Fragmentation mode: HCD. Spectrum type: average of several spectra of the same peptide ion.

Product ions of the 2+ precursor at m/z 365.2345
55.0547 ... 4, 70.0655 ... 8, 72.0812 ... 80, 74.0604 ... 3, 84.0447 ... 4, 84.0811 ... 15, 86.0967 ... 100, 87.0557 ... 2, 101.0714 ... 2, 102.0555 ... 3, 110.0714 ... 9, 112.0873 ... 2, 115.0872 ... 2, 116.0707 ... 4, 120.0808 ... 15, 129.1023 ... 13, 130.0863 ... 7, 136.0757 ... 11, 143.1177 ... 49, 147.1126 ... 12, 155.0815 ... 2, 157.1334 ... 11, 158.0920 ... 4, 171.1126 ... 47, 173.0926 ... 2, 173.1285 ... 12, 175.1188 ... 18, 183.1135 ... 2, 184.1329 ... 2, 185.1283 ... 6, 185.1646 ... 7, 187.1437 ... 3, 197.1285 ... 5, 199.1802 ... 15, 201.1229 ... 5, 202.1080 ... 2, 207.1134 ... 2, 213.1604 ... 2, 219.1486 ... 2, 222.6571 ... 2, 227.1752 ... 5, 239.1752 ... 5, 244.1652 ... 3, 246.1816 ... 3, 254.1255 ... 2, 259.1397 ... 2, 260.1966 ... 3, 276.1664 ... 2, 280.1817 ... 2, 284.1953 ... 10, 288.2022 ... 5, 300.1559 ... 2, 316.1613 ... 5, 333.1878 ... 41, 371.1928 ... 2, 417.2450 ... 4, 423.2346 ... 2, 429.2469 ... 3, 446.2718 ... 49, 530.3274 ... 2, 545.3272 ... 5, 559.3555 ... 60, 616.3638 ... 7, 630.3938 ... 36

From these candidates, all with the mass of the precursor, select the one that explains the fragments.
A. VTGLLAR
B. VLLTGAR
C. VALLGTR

The answer is VALLGTR, option C.

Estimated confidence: 0.99
Matched peaks: 72.0812 Imm-V, 74.0604 Imm-T, 86.0967 Imm-L/I, 112.0873 Imm-R-NH3, 143.1177 a2, 157.1334 internal AL-CO, 158.0920 y1-NH3, 171.1126 b2, 175.1188 y1, 185.1283 internal AL, 199.1802 internal LL-CO, 227.1752 internal LL, 259.1397 y2-NH3, 276.1664 y2, 280.1817 y5++, 284.1953 b3, 316.1613 y3-NH3, 333.1878 y3, 429.2469 y4-NH3, 446.2718 y4, 559.3555 y5, 630.3938 y6